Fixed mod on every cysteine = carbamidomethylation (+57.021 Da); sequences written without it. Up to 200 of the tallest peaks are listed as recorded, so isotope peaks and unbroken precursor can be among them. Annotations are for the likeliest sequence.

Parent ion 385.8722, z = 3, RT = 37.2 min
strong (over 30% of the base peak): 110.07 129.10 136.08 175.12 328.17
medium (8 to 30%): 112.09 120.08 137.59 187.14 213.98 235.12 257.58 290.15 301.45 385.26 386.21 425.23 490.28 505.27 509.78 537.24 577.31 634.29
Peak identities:
  175.12 y1
  490.28 y4
  577.31 y5
  509.78 y9²⁺
  290.15 b5²⁺
  110.07 immonium H
  112.09 immonium R-NH3
  120.08 immonium F
Top hit: HGRLDSPAFR, probability 0.90
Modifications: none; Calculated mass: 1154.5945 Da; Mass error: +0.2 ppm; Intensity explained: 36%; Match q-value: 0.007; Neutral mass: 1154.595 Da

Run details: The sample derives from Sus scrofa domesticus. Proteins were proteolysed with trypsin. Which instrument and fragmentation? Q Exactive HF and HCD.